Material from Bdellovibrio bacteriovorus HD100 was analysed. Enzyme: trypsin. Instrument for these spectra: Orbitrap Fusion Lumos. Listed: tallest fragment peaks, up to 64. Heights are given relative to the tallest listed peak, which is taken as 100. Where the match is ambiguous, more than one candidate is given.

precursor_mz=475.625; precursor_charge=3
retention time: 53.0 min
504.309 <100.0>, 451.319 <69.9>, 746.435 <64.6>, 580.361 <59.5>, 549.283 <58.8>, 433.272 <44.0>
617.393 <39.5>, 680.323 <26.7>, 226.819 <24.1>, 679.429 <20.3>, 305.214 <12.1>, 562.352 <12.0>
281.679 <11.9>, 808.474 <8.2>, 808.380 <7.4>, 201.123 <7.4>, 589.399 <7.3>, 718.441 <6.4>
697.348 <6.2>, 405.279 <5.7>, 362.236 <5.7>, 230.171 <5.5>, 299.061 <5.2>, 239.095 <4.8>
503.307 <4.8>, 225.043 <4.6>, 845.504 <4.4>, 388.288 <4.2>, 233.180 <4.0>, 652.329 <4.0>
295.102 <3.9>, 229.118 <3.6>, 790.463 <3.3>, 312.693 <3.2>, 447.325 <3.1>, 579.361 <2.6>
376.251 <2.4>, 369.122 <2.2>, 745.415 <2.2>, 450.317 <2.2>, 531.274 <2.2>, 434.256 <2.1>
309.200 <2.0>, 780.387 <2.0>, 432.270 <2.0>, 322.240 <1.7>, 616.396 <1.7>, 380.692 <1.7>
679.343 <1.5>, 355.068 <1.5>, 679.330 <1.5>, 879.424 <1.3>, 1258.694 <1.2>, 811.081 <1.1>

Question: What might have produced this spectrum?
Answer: (+304.21)-QALEVEK(+304.21)
Confidence in the match: 0.99

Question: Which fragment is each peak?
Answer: b2 504.309, y1 451.319, b4 746.435, y2 580.361, b1 433.272, b3 617.393, y3 679.429, cleaved tag 305.214, y2-H2O 562.352, y2-H2O^2 281.679, y4 808.474, int. EV-CO 201.123, a3 589.399, a4 718.441, a1 405.279, b5 845.504, int. EV 229.118, y4-H2O 790.463

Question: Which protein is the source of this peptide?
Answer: Inosine-5'-monophosphate dehydrogenase (guaB, Q6MLD1), residues 79 to 85.

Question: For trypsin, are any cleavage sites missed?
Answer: Count: 0.